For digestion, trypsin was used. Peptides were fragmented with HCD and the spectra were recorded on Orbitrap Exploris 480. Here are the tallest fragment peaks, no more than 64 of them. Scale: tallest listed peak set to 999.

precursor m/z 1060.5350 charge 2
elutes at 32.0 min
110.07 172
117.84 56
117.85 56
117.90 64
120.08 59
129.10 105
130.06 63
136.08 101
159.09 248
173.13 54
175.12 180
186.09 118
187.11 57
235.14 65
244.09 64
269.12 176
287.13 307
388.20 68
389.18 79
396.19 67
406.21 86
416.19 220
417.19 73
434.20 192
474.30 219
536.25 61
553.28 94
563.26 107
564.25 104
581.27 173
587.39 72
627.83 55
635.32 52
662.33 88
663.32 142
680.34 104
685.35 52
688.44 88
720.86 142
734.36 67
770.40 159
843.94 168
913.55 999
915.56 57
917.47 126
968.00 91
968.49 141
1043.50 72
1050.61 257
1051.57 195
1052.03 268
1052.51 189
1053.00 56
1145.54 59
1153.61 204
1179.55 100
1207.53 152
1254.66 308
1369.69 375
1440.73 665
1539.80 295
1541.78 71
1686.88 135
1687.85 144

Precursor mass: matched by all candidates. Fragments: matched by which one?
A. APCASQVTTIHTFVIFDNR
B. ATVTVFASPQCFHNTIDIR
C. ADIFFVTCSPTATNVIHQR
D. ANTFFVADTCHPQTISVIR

Choose D, ANTFFVADTCHPQTISVIR.

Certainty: almost certain
Peak annotations:
- 110.07: imm H
- 120.08: imm F
- 175.12: y1
- 186.09: b2
- 187.11: int. SV
- 269.12: b3-H2O
- 287.13: b3
- 396.19: int. TFF
- 406.21: a4
- 416.19: b4-H2O
- 434.20: b4
- 474.30: y4
- 553.28: a5
- 563.26: b5-H2O
- 564.25: b5-NH3
- 581.27: b5
- 587.39: y5
- 627.83: y11++
- 662.33: b6-H2O
- 663.32: b6-NH3
- 680.34: b6
- 685.35: y12++
- 688.44: y6
- 720.86: y13++
- 734.36: b7-NH3
- 770.40: y14++
- 843.94: y15++
- 913.55: y8
- 917.47: y16++
- 968.00: y17++
- 968.49: y17++ M+1
- 1050.61: y9
- 1052.03: parent-NH3++
- 1153.61: y10
- 1207.53: b11
- 1254.66: y11
- 1369.69: y12
- 1440.73: y13
- 1539.80: y14
- 1686.88: y15